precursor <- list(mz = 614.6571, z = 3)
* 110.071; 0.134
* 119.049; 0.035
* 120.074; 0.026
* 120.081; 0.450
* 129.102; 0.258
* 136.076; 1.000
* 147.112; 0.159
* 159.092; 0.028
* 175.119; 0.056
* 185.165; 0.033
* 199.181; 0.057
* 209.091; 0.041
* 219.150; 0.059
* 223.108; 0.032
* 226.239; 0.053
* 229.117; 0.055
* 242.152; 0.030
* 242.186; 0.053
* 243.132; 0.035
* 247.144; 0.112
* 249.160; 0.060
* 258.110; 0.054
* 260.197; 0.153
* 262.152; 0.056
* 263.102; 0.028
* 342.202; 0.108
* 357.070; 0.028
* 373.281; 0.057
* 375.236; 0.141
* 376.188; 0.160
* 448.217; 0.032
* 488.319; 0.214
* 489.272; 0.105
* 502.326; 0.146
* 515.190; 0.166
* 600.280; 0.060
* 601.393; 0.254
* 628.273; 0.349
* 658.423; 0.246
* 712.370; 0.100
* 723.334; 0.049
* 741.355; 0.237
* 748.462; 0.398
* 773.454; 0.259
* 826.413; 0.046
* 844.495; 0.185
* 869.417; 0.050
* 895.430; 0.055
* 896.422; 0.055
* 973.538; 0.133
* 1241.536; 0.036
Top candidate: HFDDILQEADGIILSR (prob. 90%)
Mods: none
Error: +9.5 ppm
Matched intensity: 45%
Bonds covered: 12 of 15
Protein's organism: Solanum lycopersicum
Precursor neutral mass: 1840.949 Da
Order not shown by the fragments: H1-D4
Explained peaks: 110.071 imm(H) | 120.081 imm(F) | 175.119 y1 | 229.117 internal DI | 242.152 internal LQ | 258.110 internal QE | 262.152 y2 | 263.102 internal FD | 342.202 internal DIL | 375.236 y3 | 488.319 y4 | 515.190 b4 | 600.280 a5 | 628.273 b5 | 658.423 y6 | 741.355 b6 | 773.454 y7 | 844.495 y8 | 869.417 b7 | 973.538 y9 | 1241.536 b11

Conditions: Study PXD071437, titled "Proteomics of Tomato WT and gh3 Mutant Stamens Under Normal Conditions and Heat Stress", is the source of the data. The sample was obtained from Solanum lycopersicum. Sample conditions: strain: Micro-Tom; material: stamens from 10 mm floral buds. Protease: trypsin. The mass spectrometer was Q Exactive.